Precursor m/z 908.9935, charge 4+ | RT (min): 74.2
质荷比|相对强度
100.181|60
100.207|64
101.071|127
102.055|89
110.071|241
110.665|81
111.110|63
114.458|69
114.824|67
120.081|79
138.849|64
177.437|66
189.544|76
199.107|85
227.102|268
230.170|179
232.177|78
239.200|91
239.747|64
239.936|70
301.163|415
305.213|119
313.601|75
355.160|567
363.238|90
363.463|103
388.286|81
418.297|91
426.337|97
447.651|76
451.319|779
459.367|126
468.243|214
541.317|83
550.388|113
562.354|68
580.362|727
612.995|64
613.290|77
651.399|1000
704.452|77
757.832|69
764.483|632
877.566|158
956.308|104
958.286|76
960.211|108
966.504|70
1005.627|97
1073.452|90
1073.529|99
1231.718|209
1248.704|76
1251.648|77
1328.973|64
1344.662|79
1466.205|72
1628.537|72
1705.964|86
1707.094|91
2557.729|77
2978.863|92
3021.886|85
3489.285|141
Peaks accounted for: {"651.40": "y3", "451.32": "y1", "580.36": "y2", "764.48": "y4", "355.16": "int(PEQ)", "227.10": "int(PE)", "110.07": "Imm-H", "468.24": "int(LPEQ)", "1231.72": "y8", "877.57": "y5", "101.07": "Imm-Q", "305.21": "cleaved tag", "1005.63": "y6", "418.30": "b1", "102.06": "Imm-E", "199.11": "int(PE-CO)", "120.08": "Imm-F", "562.35": "y2-H2O"}
Best candidate: (tmtpro)-IEEMAEQERFLLHQETLPEQLLAEK(tmtpro)
Confidence: 0.90
Formula: C149[13C]14H264N36[15N]4O50S; Calculated mass: 3631.9417 Da; Precursor mass error: +0.9 ppm; Source protein: Nuclear pore complex protein Nup133 (NUP133, Q8WUM0); Location: 992-1016; Taxon: Homo sapiens; Observed mass: 3631.945 Da

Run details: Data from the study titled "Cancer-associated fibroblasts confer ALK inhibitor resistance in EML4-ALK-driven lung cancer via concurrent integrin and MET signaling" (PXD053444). Source species: Homo sapiens. Conditions of this sample: run type: fraction series; extract: whole proteome (no phospho-enrichment); tmt channels: vehicle (DMSO) or ALK inhibitor (AL1), monoculture or coculture with fibroblasts, 4 replicates each; fraction: 11. Enzyme used for proteolysis: trypsin. The instrument was Q Exactive, and the fragmentation method was HCD.